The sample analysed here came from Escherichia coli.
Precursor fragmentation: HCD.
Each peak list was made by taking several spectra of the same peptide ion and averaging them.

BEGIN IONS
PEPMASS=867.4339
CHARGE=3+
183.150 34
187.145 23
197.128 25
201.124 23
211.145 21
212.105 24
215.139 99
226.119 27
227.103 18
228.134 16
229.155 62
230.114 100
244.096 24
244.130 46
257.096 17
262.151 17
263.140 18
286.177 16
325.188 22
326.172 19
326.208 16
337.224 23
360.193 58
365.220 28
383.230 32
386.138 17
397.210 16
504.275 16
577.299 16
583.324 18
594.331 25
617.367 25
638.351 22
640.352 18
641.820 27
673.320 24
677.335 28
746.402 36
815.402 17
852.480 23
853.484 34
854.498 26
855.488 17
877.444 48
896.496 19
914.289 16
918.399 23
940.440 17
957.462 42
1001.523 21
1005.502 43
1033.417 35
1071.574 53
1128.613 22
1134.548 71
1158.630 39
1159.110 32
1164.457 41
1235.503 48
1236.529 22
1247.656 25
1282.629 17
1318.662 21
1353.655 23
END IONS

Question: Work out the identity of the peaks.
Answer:
- b2, 244.096
- y4-NH3++, 244.130
- y2, 262.151
- internal-PVE, 326.172
- internal-PVEA, 397.210
- y4, 504.275
- b10++, 577.299
- y5, 617.367
- b11++, 641.820
- b12++, 677.335
- y6, 746.402
- y7, 877.444
- b8-NH3, 940.440
- b8, 957.462
- y8, 1005.502
- y9, 1134.548
- y10, 1247.656
- b11, 1282.629
- y11, 1318.662
- b12, 1353.655

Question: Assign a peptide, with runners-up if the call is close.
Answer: QDIIRTDDPVEAIEQMEIELSR
Conf.: secure

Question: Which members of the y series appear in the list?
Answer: y2, y4, y5, y6, y7, y8, y9, y10 and y11.